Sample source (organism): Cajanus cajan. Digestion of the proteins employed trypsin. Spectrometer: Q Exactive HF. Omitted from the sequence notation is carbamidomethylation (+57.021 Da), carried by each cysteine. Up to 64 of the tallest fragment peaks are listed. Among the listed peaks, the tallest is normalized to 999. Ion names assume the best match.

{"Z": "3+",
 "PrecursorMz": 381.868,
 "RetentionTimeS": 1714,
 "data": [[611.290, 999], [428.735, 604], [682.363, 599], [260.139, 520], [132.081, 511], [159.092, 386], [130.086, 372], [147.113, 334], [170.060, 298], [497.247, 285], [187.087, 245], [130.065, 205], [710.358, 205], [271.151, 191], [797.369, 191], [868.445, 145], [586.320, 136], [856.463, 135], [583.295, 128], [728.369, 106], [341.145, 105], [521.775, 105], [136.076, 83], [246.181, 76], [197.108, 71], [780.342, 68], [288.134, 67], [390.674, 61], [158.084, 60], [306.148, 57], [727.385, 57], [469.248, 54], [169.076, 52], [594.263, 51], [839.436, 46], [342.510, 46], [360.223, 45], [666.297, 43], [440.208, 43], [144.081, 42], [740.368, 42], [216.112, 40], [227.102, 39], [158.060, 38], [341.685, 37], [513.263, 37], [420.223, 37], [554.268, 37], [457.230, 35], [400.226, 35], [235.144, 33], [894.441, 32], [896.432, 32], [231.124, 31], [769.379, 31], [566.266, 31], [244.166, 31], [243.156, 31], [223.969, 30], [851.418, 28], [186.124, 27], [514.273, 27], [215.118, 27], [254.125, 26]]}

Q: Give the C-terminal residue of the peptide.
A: Lysine, K.

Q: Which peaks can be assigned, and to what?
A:
147.113  y1+
246.181  y2+
360.223  y3+
586.320  y5+
400.226  y7++
856.463  y8+
428.735  y8++
521.775  y9++
288.134  b2+
130.086  y1-NH3+
839.436  y8-NH3+
420.223  y8-NH3++
513.263  y9-NH3++
260.139  a2+
271.151  int. GGR
341.145  int. PEN
457.230  int. WGGR
497.247  int. RPEN
159.092  Imm-W

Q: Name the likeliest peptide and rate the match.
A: TWGGRPENVK 0.99

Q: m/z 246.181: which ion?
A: Peak at m/z 246.181, assigned y2+: the last 2 residues (VK), charge 1+.

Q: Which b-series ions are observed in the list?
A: b2.

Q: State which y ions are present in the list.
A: y1, y2, y3, y5, y7, y8 and y9.